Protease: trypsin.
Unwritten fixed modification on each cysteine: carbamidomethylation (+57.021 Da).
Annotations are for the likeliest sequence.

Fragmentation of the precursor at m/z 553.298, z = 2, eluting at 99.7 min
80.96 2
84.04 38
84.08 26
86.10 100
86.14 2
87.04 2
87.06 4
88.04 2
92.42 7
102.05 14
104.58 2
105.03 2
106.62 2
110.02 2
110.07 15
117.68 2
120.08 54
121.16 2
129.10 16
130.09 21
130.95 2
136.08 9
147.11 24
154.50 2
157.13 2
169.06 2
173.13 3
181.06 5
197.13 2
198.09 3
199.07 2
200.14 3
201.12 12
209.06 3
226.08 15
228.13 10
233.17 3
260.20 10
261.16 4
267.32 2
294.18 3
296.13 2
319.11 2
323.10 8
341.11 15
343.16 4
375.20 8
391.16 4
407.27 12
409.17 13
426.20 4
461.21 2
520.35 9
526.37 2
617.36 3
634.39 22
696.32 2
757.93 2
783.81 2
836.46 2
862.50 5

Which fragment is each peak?
ion	m/z
y_1 +K	147.11
y_2 +L	260.20
y_3 +F	407.27
y_4 +L	520.35
y_5 +N	634.39
y_7 +DI	862.50
y_1-H2O	129.10
y_1-NH3	130.09
y_5-NH3	617.36
b_2-H2O	226.08
b_3-H2O	341.11
a_1	102.05
internal IN-CO	200.14
internal IN	228.13
internal LF-CO	233.17
internal LF	261.16
internal NDI	343.16
internal NLF	375.20
Imm-E-H2O	84.04
Imm-K-NH3	84.08
Imm-L/I	86.10
Imm-N	87.06
Imm-D	88.04
Imm-F	120.08

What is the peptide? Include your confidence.
ENDINLFLK [0.99]